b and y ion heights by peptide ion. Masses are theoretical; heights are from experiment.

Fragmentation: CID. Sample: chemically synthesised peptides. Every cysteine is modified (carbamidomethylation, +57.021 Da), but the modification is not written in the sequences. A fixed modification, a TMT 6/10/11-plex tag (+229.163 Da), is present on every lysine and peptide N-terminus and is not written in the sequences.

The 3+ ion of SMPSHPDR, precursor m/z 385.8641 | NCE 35
m=175.119;h=100 y1
m=194.103;h=7 y3²⁺
m=262.632;h=29 y4²⁺
m=290.146;h=32 y2
m=306.148;h=25 y5²⁺
m=317.202;h=7 b1
m=354.675;h=25 y6²⁺
m=420.195;h=7 y7²⁺
m=448.243;h=50 b2
m=491.237;h=43 b7²⁺
m=524.258;h=18 y4
m=611.290;h=7 y5
m=632.328;h=100 b4
m=769.386;h=4 b5

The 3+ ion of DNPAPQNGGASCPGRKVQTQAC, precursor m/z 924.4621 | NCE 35
m=345.197;h=23 b1
m=459.240;h=24 b2
m=556.293;h=15 b3
m=607.250;h=2 y5
m=610.343;h=5 y8²⁺
m=627.330;h=45 b4
m=687.380;h=15 y10²⁺
m=706.319;h=3 y6
m=724.383;h=1 b5
m=767.395;h=8 y11²⁺
m=810.911;h=8 y12²⁺
m=846.430;h=6 y13²⁺
m=852.441;h=8 b6
m=854.905;h=4 b15²⁺
m=874.940;h=7 y14²⁺
m=903.451;h=20 y15²⁺
m=960.472;h=13 y16²⁺
m=966.484;h=8 b7
m=1023.506;h=5 b8
m=1024.502;h=9 y17²⁺
m=1033.534;h=5 b16²⁺
m=1063.577;h=13 y7
m=1073.028;h=100 y18²⁺
m=1080.527;h=6 b9
m=1083.068;h=14 b17²⁺
m=1108.547;h=13 y19²⁺
m=1147.097;h=13 b18²⁺
m=1151.564;h=5 b10
m=1157.073;h=83 y20²⁺
m=1197.621;h=8 b19²⁺
m=1214.095;h=68 y21²⁺
m=1219.678;h=5 y8
m=1238.596;h=4 b11
m=1261.650;h=4 b20²⁺
m=1276.699;h=2 y9
m=1297.169;h=5 b21²⁺
m=1373.752;h=11 y10
m=1398.627;h=5 b12
m=1533.783;h=2 y11
m=1620.815;h=2 y12
m=1691.852;h=2 y13
m=1805.895;h=1 y15

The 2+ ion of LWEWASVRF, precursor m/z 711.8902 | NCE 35
m=322.187;h=2 y2
m=343.254;h=35 b1
m=421.256;h=4 y3
m=447.727;h=3 y7²⁺
m=508.288;h=9 y4
m=529.334;h=20 b2
m=540.767;h=5 y8²⁺
m=579.325;h=20 y5
m=629.351;h=100 b8²⁺
m=658.376;h=60 b3
m=765.404;h=51 y6
m=844.456;h=20 b4
m=894.447;h=22 y7
m=915.493;h=30 b5
m=1002.525;h=19 b6
m=1080.526;h=57 y8
m=1101.593;h=6 b7

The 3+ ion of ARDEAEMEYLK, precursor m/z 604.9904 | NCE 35
m=376.276;h=5 y1
m=662.806;h=100 b9²⁺
m=701.378;h=5 b4
m=719.348;h=47 b10²⁺
m=756.882;h=8 y10²⁺
m=772.415;h=8 b5
m=781.466;h=53 y4
m=901.458;h=24 b6
m=912.506;h=39 y5
m=1032.498;h=11 b7
m=1041.549;h=5 y6
m=1112.586;h=13 y7
m=1161.541;h=24 b8
m=1241.629;h=13 y8
m=1324.604;h=8 b9
m=1437.688;h=3 b10

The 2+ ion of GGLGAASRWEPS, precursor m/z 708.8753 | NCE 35
m=203.103;h=1 y2
m=287.192;h=1 b1
m=344.213;h=3 b2
m=450.267;h=14 b8²⁺
m=457.297;h=5 b3
m=514.319;h=4 b4
m=543.306;h=8 b9²⁺
m=585.356;h=8 b5
m=607.828;h=100 b10²⁺
m=656.393;h=28 b6
m=674.326;h=1 y5
m=743.425;h=3 b7
m=761.358;h=3 y6
m=832.395;h=3 y7
m=899.526;h=2 b8
m=903.432;h=2 y8
m=960.453;h=9 y9
m=1073.537;h=4 y10
m=1130.559;h=2 y11
m=1214.648;h=4 b10

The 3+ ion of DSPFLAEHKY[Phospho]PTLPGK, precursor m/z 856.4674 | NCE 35
m=345.197;h=25 b1
m=372.744;h=3 y5²⁺
m=376.276;h=37 y1
m=432.229;h=11 b2
m=433.297;h=7 y2
m=529.282;h=6 b3
m=530.350;h=100 y3
m=563.790;h=2 b8²⁺
m=643.434;h=11 y4
m=676.350;h=10 b4
m=721.415;h=24 y8²⁺
m=742.419;h=40 b9²⁺
m=744.482;h=7 y5
m=789.434;h=48 b5
m=841.534;h=68 y6
m=860.472;h=7 b6
m=863.934;h=8 b10²⁺
m=889.984;h=10 y11²⁺
m=912.460;h=3 b11²⁺
m=946.526;h=8 y12²⁺
m=962.984;h=4 b12²⁺
m=989.514;h=34 b7
m=1019.526;h=48 b13²⁺
m=1068.587;h=26 y14²⁺
m=1084.564;h=12 y7
m=1096.563;h=7 b15²⁺
m=1112.103;h=31 y15²⁺
m=1126.573;h=15 b8
m=1483.831;h=3 b9

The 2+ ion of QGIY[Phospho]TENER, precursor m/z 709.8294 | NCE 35
m=304.162;h=12 y2
m=358.229;h=80 b1
m=415.250;h=27 b2
m=418.204;h=54 y3
m=502.708;h=3 y7²⁺
m=528.334;h=45 b3
m=531.219;h=1 y8²⁺
m=547.247;h=8 y4
m=648.295;h=30 y5
m=771.364;h=27 b4
m=872.412;h=19 b5
m=891.324;h=29 y6
m=1001.454;h=64 b6
m=1004.408;h=18 y7
m=1061.430;h=100 y8
m=1115.497;h=34 b7
m=1244.540;h=62 b8

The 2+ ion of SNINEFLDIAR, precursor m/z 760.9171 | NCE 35
m=317.202;h=5 b1
m=359.240;h=60 y3
m=431.245;h=15 b2
m=474.267;h=10 y4
m=544.329;h=15 b3
m=587.351;h=5 y5
m=658.372;h=15 b4
m=734.420;h=35 y6
m=787.415;h=40 b5
m=863.462;h=10 y7
m=934.483;h=15 b6
m=977.505;h=20 y8
m=1047.567;h=15 b7
m=1090.589;h=10 y9
m=1162.594;h=100 b8
m=1204.632;h=10 y10
m=1275.678;h=10 b9
m=1346.715;h=15 b10

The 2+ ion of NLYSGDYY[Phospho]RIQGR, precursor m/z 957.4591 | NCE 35
m=344.213;h=10 b1
m=360.199;h=3 y3
m=457.297;h=14 b2
m=473.283;h=5 y4
m=620.361;h=14 b3
m=629.384;h=1 y5
m=707.393;h=9 b4
m=729.314;h=1 y11²⁺
m=764.414;h=5 b5
m=777.863;h=2 b10²⁺
m=785.856;h=4 y12²⁺
m=841.893;h=8 b11²⁺
m=870.403;h=17 b12²⁺
m=872.414;h=10 y6
m=879.441;h=100 b6
m=1035.477;h=48 y7
m=1042.504;h=3 b7
m=1150.504;h=3 y8
m=1207.526;h=6 y9
m=1285.534;h=1 b8
m=1294.558;h=12 y10
m=1441.635;h=2 b9
m=1457.621;h=8 y11
m=1554.719;h=3 b10
m=1570.705;h=4 y12
m=1682.778;h=4 b11
m=1739.799;h=3 b12

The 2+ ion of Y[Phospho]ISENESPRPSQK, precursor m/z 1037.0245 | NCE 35
m=376.276;h=12 y1
m=471.290;h=3 y6²⁺
m=473.200;h=21 b1
m=504.334;h=8 y2
m=579.327;h=3 y8²⁺
m=586.284;h=8 b2
m=591.366;h=3 y3
m=636.349;h=5 y9²⁺
m=673.316;h=3 b3
m=688.419;h=56 y4
m=700.870;h=2 y10²⁺
m=741.845;h=3 b10²⁺
m=744.386;h=4 y11²⁺
m=785.361;h=11 b11²⁺
m=800.928;h=20 y12²⁺
m=802.359;h=30 b4
m=844.520;h=6 y5
m=849.390;h=4 b12²⁺
m=916.401;h=16 b5
m=941.573;h=77 y6
m=1028.605;h=100 y7
m=1045.444;h=16 b6
m=1132.476;h=7 b7
m=1157.648;h=21 y8
m=1229.529;h=2 b8
m=1271.691;h=17 y9
m=1385.630;h=22 b9
m=1400.733;h=4 y10
m=1482.683;h=1 b10
m=1487.765;h=8 y11
m=1569.715;h=1 b11
m=1600.849;h=6 y12
m=1697.773;h=2 b12

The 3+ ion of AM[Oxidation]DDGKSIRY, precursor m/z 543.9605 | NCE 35
m=476.793;h=100 y6²⁺
m=534.306;h=50 y7²⁺
m=563.270;h=14 b3
m=646.850;h=5 b8²⁺
m=678.297;h=18 b4

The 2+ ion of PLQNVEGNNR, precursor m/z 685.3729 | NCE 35
m=440.307;h=29 b2
m=460.226;h=79 y4
m=568.366;h=36 b3
m=589.269;h=14 y5
m=781.477;h=43 b5
m=802.380;h=29 y7
m=910.520;h=100 b6
m=930.439;h=21 y8
m=967.541;h=7 b7
m=1043.523;h=7 y9
m=1081.584;h=14 b8
m=1195.627;h=21 b9